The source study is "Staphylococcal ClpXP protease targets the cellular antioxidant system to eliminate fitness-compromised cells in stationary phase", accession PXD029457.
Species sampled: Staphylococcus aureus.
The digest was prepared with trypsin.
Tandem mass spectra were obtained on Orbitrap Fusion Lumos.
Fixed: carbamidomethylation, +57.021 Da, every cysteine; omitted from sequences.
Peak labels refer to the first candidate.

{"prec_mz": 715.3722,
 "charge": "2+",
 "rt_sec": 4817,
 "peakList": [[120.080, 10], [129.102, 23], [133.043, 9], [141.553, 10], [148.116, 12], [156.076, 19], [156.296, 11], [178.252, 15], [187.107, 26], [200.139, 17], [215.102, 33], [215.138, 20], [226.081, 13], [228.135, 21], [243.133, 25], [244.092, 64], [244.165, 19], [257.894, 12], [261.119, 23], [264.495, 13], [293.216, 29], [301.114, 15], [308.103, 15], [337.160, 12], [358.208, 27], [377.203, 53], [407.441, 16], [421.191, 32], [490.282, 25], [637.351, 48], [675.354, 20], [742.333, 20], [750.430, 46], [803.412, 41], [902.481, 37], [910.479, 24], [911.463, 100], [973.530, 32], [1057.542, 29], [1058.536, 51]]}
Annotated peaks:
129.102,y1-H2O+
187.107,a2+
215.102,b2+
244.165,y2+
358.208,y3+
675.354,y6+
803.412,y7+
902.481,y8+
973.530,y9+
Best candidate: DVLEAVQMSVNPK
Confidence: 0.99
Elemental formula: C61H104N16O21S
Matched intensity: 24%
Backbone bonds with an ion: 7 of 12
Protein match: Flotillin-like protein FloA (floA, Q99TS3)
Position in protein: 117-129
Protein's organism: Staphylococcus aureus
Order not fixed by the main ion series: D1-V2, L3-E4, M8-V10, P12-K13